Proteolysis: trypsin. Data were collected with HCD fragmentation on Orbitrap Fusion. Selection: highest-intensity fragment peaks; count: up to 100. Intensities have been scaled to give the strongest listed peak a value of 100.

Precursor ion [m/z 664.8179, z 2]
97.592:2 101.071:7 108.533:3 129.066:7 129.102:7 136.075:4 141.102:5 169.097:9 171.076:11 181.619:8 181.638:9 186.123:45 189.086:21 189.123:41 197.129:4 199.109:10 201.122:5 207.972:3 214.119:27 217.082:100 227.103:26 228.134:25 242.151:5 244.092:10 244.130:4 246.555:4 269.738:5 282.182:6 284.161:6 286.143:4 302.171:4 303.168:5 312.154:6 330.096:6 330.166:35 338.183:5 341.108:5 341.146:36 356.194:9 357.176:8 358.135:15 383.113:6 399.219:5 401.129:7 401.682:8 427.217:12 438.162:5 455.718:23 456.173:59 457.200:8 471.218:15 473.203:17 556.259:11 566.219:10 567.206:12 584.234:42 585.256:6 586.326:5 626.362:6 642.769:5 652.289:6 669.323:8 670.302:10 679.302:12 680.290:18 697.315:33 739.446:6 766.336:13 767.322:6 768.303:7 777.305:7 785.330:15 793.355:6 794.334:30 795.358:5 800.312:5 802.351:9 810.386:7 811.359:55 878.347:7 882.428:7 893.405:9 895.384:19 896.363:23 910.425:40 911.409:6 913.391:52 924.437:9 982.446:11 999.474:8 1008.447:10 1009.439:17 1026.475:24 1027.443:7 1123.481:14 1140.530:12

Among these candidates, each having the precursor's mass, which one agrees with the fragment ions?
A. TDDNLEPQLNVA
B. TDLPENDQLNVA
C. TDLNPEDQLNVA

B - TDLPENDQLNVA. Matched b and y ion counts: 7 for A, 12 for B and 10 for C.

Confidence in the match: near certain
Explained peaks:
immonium Q: 101.071
a2+: 189.086
y2+: 189.123
b2+: 217.082
y3-NH3+: 286.143
a3+: 302.171
y3+: 303.168
b3-H2O+: 312.154
b3+: 330.166
PEN internal: 341.146
QLN internal: 356.194
DQL internal: 357.176
NDQ internal: 358.135
y4-NH3+: 399.219
b4+: 427.217
PEND internal: 456.173
NDQL internal: 471.218
b5+: 556.259
PENDQ internal: 584.234
b6-H2O+: 652.289
b6+: 670.302
PENDQL internal: 697.315
b7-H2O+: 767.322
b7-NH3+: 768.303
b7+: 785.330
b8-H2O+: 895.384
b8-NH3+: 896.363
b8+: 913.391
y9-NH3+: 982.446
y9+: 999.474
b9-NH3+: 1009.439
b9+: 1026.475
b10-NH3+: 1123.481
b10+: 1140.530